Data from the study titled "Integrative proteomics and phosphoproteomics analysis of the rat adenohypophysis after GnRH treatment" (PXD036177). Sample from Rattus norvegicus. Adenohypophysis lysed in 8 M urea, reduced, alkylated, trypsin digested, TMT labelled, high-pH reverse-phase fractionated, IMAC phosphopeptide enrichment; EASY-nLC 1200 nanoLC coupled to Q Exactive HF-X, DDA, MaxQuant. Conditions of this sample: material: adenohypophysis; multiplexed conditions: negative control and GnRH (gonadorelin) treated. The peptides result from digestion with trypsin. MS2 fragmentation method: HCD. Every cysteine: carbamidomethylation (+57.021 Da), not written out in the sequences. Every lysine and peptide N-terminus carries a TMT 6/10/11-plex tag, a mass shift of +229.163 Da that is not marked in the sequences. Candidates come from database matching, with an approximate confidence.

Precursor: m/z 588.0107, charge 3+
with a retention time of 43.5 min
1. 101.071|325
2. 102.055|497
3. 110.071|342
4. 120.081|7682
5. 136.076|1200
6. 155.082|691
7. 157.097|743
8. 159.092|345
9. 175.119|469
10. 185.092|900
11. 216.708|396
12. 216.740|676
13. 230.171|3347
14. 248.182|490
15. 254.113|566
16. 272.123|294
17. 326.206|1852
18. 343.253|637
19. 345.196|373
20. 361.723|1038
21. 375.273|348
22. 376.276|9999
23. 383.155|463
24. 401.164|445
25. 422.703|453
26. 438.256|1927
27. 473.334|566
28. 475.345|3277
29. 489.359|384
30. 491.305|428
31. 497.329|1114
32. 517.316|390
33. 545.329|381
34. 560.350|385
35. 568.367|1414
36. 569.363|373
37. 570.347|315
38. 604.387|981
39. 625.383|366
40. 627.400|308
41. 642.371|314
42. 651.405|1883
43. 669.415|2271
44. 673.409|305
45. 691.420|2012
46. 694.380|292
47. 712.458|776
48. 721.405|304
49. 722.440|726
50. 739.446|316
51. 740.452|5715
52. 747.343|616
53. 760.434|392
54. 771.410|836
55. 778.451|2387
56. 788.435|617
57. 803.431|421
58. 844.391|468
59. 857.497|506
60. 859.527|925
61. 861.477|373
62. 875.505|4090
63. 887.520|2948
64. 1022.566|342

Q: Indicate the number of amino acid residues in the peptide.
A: The peptide has 13 residues.

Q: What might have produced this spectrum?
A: GPLATAFPSSEVK [99%]

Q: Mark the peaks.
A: 376.276 = y1, 120.081 = immonium F, 740.452 = b6, 875.505 = y6, 230.171 = tag ion, 475.345 = y2, 887.520 = b7, 778.451 = y5, 669.415 = b5, 691.420 = y4, 438.256 = y6^2, 651.405 = b5-H2O, 568.367 = b4, 497.329 = b3, 604.387 = y3, 859.527 = a7, 185.092 = internal PS, 712.458 = a6, 157.097 = internal PS-CO, 722.440 = b6-H2O, 254.113 = internal PSS-H2O, 857.497 = y6-H2O, 102.055 = immonium E, 401.164 = internal PSSE, 1022.566 = y7, 673.409 = y4-H2O, 272.123 = internal PSS

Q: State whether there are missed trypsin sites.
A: Missed cleavages: none.

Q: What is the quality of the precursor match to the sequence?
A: Calc. m/z 588.0099, error +1.4 ppm.

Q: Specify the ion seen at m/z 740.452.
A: The signal at m/z 740.452 corresponds to b6, namely the first 6 residues (GPLATA), charge 1+.